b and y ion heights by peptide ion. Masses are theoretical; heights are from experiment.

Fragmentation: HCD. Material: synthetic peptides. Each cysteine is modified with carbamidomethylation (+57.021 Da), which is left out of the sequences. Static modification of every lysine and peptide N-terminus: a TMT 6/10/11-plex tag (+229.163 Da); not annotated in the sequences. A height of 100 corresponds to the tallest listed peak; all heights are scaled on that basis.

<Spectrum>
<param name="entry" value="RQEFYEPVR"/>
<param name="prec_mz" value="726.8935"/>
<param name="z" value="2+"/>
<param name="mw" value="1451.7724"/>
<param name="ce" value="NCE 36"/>
<productMz>175.119 371.240 386.271 477.256 541.777 590.303 639.838 643.372 663.346 790.441 810.414 939.457 953.504 1067.516 1082.547 1278.668</productMz>
<relInt>95 100 24 5 29 33 24 19 5 5 24 10 14 33 67 33</relInt>
<annotation>"y1" "y3" "b1" "b5++" "b6++" "b7++" "b8++" "b3" "y5" "b4" "y6" "y7" "b5" "y8" "b6" "b8"</annotation>
</Spectrum>

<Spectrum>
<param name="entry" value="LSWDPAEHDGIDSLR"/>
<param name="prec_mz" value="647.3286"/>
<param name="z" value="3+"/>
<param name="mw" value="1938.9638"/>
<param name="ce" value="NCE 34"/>
<productMz>175.119 288.203 343.254 375.235 430.286 456.730 490.262 521.252 556.770 583.296 603.346 605.297 616.366 640.809 660.367 669.320 731.393 775.394 826.891 828.445 899.482 912.453 1028.525 1041.496 1112.533 1209.586</productMz>
<relInt>11 1 7 20 8 28 5 5 6 4 4 57 6 6 31 2 100 30 2 1 8 18 14 7 2 2</relInt>
<annotation>"y1" "y2" "b1" "y3" "b2" "y8++" "y4" "y9++" "y10++" "b8++" "y5" "y11++" "b3" "b9++" "y6" "b10++" "b4" "y7" "b13++" "b5" "b6" "y8" "b7" "y9" "y10" "y11"</annotation>
</Spectrum>

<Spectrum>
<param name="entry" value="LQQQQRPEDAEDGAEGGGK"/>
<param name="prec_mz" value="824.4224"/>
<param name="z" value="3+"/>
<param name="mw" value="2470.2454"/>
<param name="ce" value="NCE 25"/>
<productMz>343.254 506.298 547.340 619.346 676.383 676.860 776.899 804.441 834.413 898.442 919.468 962.964 1065.006 1119.548</productMz>
<relInt>8 12 17 8 8 71 12 62 100 8 8 17 4 25</relInt>
<annotation>"b1" "b6++" "y4" "b8++" "y5" "b9++" "b11++" "y7" "b12++" "b14++" "y8" "b15++" "y18++" "y10"</annotation>
</Spectrum>